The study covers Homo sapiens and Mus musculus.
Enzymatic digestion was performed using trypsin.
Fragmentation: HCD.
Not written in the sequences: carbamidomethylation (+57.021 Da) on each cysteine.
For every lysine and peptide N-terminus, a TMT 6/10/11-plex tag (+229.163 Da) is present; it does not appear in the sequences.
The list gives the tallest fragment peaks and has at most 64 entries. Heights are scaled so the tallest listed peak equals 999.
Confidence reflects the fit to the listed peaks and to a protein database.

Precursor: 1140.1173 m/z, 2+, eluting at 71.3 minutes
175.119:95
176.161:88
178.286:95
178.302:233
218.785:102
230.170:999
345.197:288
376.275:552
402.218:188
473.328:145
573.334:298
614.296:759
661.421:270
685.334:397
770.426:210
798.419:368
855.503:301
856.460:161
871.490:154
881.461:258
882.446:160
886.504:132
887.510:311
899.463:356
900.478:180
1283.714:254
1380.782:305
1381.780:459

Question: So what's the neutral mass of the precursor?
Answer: M = (m/z − 1.00728) × 2 = 2278.220 Da.

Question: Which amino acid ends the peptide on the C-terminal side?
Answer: Lysine [K].

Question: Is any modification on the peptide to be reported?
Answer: Yes, it is modified: deamidation on N4.

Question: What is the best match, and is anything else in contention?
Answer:
- DGPN[Deamidated]ALTPPPTTPEWVK [0.98]

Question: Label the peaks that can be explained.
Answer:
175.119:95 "?"
176.161:88 "?"
178.286:95 "?"
178.302:233 "?"
218.785:102 "?"
230.170:999 "intact tag"
345.197:288 "b1"
376.275:552 "y1"
402.218:188 "b2"
473.328:145 "?"
573.334:298 "?"
614.296:759 "b4"
661.421:270 "y3"
685.334:397 "b5"
770.426:210 "a6"
798.419:368 "b6"
855.503:301 "?"
856.460:161 "?"
871.490:154 "?"
881.461:258 "b7-H2O"
882.446:160 "b7-NH3"
886.504:132 "?"
887.510:311 "y5"
899.463:356 "b7"
900.478:180 "?"
1283.714:254 "y9"
1380.782:305 "y10"
1381.780:459 "y10 M+1"